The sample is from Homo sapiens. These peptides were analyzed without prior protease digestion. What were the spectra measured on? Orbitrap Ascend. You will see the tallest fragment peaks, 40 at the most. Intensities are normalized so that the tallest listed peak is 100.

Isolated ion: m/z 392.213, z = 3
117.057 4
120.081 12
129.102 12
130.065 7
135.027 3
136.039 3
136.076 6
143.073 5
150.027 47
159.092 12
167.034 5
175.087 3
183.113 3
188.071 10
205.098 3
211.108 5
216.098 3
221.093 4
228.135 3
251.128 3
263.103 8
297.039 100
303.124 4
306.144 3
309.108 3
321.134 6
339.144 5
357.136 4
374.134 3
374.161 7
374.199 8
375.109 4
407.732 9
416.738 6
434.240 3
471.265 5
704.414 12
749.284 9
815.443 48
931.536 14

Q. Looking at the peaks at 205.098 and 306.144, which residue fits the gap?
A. Subtraction gives 101.046, which matches the residue mass of threonine (T) (101.048).

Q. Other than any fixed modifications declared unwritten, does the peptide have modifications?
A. No, none.

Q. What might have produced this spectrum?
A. NEVQAAKKTW (firm, 99%)

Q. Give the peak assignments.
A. y1 205.10 | y2 306.14 | y3 434.24 | y6 704.41 | y7^2+ 416.74 | y8 931.54 | y7-NH3 815.44 | y7-H2O^2+ 407.73 | a2 216.10 | W immonium 159.09

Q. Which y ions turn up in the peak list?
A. y1, y2, y3, y6, y7 and y8.

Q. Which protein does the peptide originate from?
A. Rab GTPase-activating protein 1 (RABGAP1, Q9Y3P9), residues 1040 to 1049.